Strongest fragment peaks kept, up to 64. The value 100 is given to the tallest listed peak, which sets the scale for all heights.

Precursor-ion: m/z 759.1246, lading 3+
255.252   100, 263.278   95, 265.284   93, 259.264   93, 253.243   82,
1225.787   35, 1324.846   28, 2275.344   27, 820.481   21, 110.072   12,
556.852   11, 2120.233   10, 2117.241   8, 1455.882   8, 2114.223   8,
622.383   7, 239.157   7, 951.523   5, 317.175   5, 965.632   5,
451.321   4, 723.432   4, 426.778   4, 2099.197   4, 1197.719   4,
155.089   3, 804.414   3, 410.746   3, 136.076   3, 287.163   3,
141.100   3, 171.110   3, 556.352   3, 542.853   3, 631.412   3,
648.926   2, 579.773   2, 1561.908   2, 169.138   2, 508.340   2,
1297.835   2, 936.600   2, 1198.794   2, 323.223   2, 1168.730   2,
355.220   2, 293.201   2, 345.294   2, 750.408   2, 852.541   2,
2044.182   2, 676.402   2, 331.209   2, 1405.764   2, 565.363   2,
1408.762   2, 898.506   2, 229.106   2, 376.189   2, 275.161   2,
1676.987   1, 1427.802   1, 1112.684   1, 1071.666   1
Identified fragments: 451.321 y1 +K[TMTpro] | 508.340 y2 +G | 565.363 y3 +G | 622.383 y4 +G | 723.432 y5 +T | 820.481 y6 +P | 410.746 y6++ | 951.523 y7 +M | 852.541 b2 +[TMTpro]-K[TMTpro]D | 426.778 b2++ | 965.632 b3 +I | 1112.684 b4 +F | 556.852 b4++ | 1225.787 b5 +L | 1324.846 b6 +V | 1455.882 b7 +M
Candidate: [TMTpro]-K[TMTpro]DIFLVMPTGGGK[TMTpro] - 99%
PTMs: a TMTpro tag on the N-terminus, a TMTpro tag on K1 and a TMTpro tag on K13
Chemical formula: C86[13C]21H178N18[15N]6O26S
Calculated monoisotopic mass: 2274.3591 Da
Bond coverage: 11 of 12
Protein: ATP-dependent DNA helicase (Recql, G3HH18)
Order not fixed by the main ion series: K1-D2

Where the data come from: Organism(s): Cricetulus griseus. The digest was prepared with trypsin. The spectra were recorded on timsTOF Pro.